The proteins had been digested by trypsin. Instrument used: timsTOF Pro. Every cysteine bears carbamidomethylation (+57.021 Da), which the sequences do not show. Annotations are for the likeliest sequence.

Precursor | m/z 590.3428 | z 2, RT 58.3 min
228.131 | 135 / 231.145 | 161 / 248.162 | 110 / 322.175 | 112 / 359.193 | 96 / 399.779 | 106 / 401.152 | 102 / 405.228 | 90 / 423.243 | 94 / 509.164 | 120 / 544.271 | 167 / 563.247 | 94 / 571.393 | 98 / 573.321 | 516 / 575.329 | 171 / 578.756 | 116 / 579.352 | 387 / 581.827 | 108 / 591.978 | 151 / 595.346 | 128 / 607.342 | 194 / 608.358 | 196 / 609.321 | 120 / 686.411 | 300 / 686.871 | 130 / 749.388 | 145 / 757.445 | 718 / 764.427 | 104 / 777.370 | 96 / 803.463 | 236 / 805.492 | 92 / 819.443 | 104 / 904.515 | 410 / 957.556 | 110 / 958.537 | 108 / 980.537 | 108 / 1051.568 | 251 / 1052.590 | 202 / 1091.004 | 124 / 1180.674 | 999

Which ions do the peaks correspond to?
* 248.162 = y(2) +TK
* 573.321 = y(5) +PVE
* 686.411 = y(6) +L
* 757.445 = y(7) +A
* 904.515 = y(8) +F
* 1051.568 = y(9) +F
* 423.243 = b(3) +KFF
* 359.193 = y(3)-H2O
* 405.228 = b(3)-H2O
* 581.827 = parent-NH3++

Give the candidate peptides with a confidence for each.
{"KFFALPVETK": "99%"}

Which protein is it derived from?
Flavonol synthase (BKM63_18110, A0A1J7CGV8), residues 58 to 67; the same sequence is also encoded elsewhere (other genes: 1).